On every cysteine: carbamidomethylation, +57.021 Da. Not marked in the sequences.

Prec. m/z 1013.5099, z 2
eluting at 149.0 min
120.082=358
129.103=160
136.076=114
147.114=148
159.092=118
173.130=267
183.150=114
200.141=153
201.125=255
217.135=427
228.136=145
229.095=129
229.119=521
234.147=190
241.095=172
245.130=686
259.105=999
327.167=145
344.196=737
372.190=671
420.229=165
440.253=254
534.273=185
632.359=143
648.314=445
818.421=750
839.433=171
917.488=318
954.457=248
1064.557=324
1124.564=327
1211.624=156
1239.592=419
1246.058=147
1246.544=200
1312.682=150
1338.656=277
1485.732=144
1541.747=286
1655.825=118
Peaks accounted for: 147.114 = y1 +K, 234.147 = y2 +S, 420.229 = y3 +W, 534.273 = y4 +N, 648.314 = y5 +N, 818.421 = y7 +GI, 917.488 = y8 +V, 1064.557 = y9 +F, 1211.624 = y10 +F, 1312.682 = y11 +T, 1541.747 = y13 +ND, 259.105 = b3 +GSN, 372.190 = b4 +L, 129.103 = y1-H2O, 241.095 = b3-H2O, 344.196 = a4, 200.141 = internal NL-CO, 228.136 = internal NL, 229.095 = internal NN, 120.082 = imm F, 159.092 = imm W
First choice: GSNLINDTFFVGINNWSK
Confidence: 99%
Elemental formula: C92H136N24O28; Mass error: +4.8 ppm

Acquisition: Source species: Candida albicans. Sample details: material: isolated mitochondria; extract: FASP trypsin digest. Protease used: trypsin. Measured on LTQ Orbitrap Elite (HCD).